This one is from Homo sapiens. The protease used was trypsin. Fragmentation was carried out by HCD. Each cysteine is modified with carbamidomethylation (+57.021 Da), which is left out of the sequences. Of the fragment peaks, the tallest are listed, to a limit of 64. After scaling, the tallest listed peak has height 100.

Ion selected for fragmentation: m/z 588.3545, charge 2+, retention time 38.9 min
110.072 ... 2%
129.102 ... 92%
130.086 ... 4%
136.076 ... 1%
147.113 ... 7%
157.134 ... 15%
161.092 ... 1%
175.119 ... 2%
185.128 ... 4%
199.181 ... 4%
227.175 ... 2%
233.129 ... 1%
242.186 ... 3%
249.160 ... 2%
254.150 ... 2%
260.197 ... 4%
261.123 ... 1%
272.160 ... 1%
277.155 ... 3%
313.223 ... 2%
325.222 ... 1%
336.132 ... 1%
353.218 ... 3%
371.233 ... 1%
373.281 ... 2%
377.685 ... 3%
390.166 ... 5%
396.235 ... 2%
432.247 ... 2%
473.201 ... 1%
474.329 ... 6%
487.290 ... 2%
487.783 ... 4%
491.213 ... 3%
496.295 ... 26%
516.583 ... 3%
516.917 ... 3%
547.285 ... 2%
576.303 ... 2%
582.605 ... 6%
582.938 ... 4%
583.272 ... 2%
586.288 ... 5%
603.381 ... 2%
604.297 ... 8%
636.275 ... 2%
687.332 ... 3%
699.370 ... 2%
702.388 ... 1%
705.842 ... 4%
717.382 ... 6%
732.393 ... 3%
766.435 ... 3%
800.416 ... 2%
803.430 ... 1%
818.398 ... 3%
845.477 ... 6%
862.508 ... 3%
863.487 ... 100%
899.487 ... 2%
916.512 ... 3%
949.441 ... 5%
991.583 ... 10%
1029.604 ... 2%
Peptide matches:
1. AIKPYQ(+0.98)TLIK [99%]
Mods: deamidation on Q6; Chemical formula: C56H94N12O15; Calculated mass: 1174.6962 Da; Precursor error: -1.5 ppm; Intensity explained: 80%; Bond coverage: 7 of 9; From protein: Lysozyme g-like protein 2 (LYG2, Q86SG7); Observed mass: 1174.694 Da; Residues the ladder does not order: A1-I2, Y5-Q6
Assignments: [(129.10, "y1-H2O"), (130.09, "y1-NH3"), (136.08, "immonium Y"), (147.11, "y1"), (157.13, "a2"), (185.13, "b2"), (199.18, "internal LI-CO"), (227.18, "internal LI"), (233.13, "internal PY-CO"), (242.19, "y2-H2O"), (260.20, "y2"), (261.12, "internal PY"), (313.22, "b3"), (373.28, "y3"), (390.17, "internal PYQ(+0.98)"), (432.25, "y7²⁺"), (474.33, "y4"), (487.29, "y8-H2O²⁺"), (487.78, "y8-NH3²⁺"), (491.21, "internal PYQ(+0.98)T"), (496.30, "y8²⁺"), (604.30, "internal PYQ(+0.98)TL"), (702.39, "b6"), (717.38, "internal PYQ(+0.98)TLI"), (766.44, "y6"), (803.43, "b7"), (845.48, "y7-H2O"), (863.49, "y7"), (899.49, "b8-NH3"), (916.51, "b8"), (991.58, "y8"), (1029.60, "b9")]